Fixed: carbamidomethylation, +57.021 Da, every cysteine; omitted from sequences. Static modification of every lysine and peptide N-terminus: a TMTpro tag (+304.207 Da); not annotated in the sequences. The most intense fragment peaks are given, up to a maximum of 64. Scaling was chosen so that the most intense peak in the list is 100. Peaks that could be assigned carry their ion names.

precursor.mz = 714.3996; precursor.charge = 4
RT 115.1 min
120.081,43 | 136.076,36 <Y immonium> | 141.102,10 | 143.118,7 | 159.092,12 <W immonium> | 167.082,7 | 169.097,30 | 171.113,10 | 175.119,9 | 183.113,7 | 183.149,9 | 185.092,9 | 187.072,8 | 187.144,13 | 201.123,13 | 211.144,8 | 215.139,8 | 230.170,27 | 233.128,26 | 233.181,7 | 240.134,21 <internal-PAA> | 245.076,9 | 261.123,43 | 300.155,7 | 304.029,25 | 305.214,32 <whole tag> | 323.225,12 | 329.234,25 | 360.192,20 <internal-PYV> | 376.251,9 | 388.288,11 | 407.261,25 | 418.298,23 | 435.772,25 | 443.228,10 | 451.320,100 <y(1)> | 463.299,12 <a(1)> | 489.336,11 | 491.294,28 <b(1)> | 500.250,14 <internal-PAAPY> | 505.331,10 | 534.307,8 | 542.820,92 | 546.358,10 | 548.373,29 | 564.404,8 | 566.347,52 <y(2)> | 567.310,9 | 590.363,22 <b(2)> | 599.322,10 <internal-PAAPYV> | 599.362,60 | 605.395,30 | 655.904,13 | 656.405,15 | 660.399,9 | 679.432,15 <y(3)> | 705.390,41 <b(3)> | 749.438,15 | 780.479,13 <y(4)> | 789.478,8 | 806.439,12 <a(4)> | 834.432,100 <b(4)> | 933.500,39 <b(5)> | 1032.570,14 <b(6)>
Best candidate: WVDEVVPAAPYVTTLETLDK 99%
Elemental formula: C120[13C]14H210N24[15N]4O39 | Theoretical neutral mass: 2853.5661 Da | Error: +1.1 ppm | Backbone bonds with an ion: 10 of 19 | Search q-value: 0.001

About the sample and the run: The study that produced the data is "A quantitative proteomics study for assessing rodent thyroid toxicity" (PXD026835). Organism of origin: Rattus norvegicus. Sample details: strain: Wistar (RjHan:WI), male; material: liver; fraction: 1. Proteins were proteolysed with trypsin. For these measurements the instrument was Q Exactive HF and fragmentation was done by HCD.